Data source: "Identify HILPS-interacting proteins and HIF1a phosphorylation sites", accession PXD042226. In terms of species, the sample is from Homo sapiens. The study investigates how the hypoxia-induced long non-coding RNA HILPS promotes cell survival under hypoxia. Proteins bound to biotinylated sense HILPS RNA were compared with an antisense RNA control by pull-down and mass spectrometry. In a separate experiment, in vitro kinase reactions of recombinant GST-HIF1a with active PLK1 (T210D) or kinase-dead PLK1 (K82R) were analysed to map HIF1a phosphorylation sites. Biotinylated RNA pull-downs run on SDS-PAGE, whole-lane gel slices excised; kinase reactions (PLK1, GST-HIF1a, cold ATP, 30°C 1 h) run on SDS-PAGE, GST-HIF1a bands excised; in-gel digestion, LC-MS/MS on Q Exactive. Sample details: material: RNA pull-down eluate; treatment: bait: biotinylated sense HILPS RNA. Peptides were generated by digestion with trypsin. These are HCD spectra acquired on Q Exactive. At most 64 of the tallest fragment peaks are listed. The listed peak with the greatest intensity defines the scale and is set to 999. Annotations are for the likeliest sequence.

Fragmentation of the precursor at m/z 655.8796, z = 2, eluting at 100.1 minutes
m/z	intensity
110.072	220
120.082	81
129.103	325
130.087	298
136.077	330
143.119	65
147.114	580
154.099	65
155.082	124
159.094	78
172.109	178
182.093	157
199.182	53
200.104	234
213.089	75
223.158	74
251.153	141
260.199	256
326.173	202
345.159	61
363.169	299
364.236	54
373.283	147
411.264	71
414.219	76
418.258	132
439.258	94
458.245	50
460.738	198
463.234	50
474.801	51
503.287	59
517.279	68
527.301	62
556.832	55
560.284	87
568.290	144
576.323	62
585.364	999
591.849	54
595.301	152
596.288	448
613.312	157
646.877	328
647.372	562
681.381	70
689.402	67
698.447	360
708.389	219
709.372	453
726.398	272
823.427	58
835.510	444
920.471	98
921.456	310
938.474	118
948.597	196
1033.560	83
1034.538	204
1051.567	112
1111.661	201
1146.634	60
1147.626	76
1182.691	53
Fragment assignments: 585.364 -> y5 | 147.114 -> y1 | 647.372 -> precursor-NH3²⁺ | 709.372 -> b6-NH3 | 596.288 -> b5-NH3 | 835.510 -> y7 | 698.447 -> y6 | 136.077 -> imm Y | 646.877 -> precursor-H2O²⁺ | 129.103 -> y1-H2O | 921.456 -> b8-NH3 | 363.169 -> b3 | 130.087 -> y1-NH3 | 726.398 -> b6 | 260.199 -> y2 | 200.104 -> b2 | 110.072 -> imm H | 708.389 -> b6-H2O | 1034.538 -> b9-NH3 | 326.173 -> IPD internal | 1111.661 -> y9 | 460.738 -> b8-H2O²⁺ | 948.597 -> y8 | 172.109 -> a2 | 182.093 -> b2-H2O | 613.312 -> b5 | 595.301 -> b5-H2O | 373.283 -> y3 | 251.153 -> LH internal | 418.258 -> y7²⁺ | 938.474 -> b8 | 1051.567 -> b9 | 920.471 -> b8-H2O | 439.258 -> IPDI internal | 1033.560 -> b9-H2O | 414.219 -> YLH internal | 1147.626 -> b10-NH3 | 213.089 -> PD internal | 223.158 -> LH-CO internal | 517.279 -> b9-H2O²⁺ | 527.301 -> YLHI internal | 345.159 -> b3-H2O | 1146.634 -> b10-H2O | 364.236 -> LHI internal | 591.849 -> y10²⁺ | 1182.691 -> y10 | 474.801 -> y8²⁺ | 463.234 -> HIPD internal | 458.245 -> b4-H2O
Assignment: QAYLHIPDIIK
Conf.: 0.99
Modifications: none
Calculated mass: 1309.7394 Da
Mass error: +4.0 ppm
Matched intensity: 90%
Bonds covered: 9 of 10
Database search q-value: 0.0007
Protein: Pyruvate carboxylase, mitochondrial (PC, P11498)
Location: 94-104
Observed mass: 1309.745 Da
Order taken from the database: P7-D8